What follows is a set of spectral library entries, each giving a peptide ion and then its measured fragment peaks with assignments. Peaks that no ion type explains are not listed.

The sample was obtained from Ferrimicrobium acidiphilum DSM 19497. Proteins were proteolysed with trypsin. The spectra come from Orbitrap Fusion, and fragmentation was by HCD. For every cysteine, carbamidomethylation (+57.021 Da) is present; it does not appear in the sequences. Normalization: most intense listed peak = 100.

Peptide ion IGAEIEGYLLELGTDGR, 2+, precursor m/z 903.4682
    171.113 | 8 = b2
    201.087 | 6 = int. AE
    232.140 | 15 = y2
    242.150 | 12 = b3
    243.133 | 4 = int. EI
    258.109 | 11 = int. GAE
    314.174 | 3 = int. AEI
    343.199 | 10 = a4
    353.182 | 5 = b4-18
    371.193 | 37 = b4
    448.213 | 3 = y4
    456.283 | 8 = a5
    484.280 | 8 = b5
    505.238 | 20 = y5
    613.318 | 4 = b6
    618.322 | 24 = y6
    670.343 | 3 = b7
    747.364 | 32 = y7
    833.406 | 10 = b8
    860.451 | 46 = y8
    928.485 | 3 = b9-18
    946.492 | 8 = b9
    973.533 | 48 = y9
    1136.597 | 22 = y10
    1193.619 | 100 = y11
    1304.658 | 9 = y12-18
    1322.661 | 94 = y12
    1435.746 | 36 = y13
    1564.776 | 7 = y14
Chance of being right: 0.99